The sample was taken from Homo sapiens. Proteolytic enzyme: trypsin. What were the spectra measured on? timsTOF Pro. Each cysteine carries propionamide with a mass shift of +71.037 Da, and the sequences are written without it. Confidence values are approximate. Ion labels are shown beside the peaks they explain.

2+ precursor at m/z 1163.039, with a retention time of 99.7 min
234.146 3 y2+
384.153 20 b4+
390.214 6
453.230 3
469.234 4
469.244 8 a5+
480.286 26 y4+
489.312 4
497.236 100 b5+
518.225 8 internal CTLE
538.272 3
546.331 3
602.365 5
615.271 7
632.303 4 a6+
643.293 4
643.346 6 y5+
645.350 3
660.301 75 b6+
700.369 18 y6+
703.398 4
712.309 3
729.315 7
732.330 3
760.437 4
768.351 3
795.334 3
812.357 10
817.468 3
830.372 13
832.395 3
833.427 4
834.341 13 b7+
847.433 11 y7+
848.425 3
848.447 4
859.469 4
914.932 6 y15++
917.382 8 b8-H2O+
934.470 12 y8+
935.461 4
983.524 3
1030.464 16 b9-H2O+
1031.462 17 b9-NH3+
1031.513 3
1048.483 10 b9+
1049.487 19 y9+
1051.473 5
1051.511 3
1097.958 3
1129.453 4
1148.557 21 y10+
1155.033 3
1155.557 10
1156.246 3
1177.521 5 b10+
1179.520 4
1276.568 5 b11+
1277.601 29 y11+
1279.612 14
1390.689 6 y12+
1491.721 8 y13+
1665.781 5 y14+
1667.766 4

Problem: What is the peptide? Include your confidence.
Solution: (pyro)-QSANLYCTLEVDSFGYFVSK
Probability: 99%

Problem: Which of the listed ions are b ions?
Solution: b4, b5, b6, b7, b9, b10 and b11.

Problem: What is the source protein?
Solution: Active breakpoint cluster region-related protein (ABR, Q12979), residues 518 to 537.

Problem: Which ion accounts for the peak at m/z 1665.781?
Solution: Identity of m/z 1665.781: y14+ - the last 14 residues (CTLEVDSFGYFVSK), charge 1+.

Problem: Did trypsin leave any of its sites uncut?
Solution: Missed sites: 0.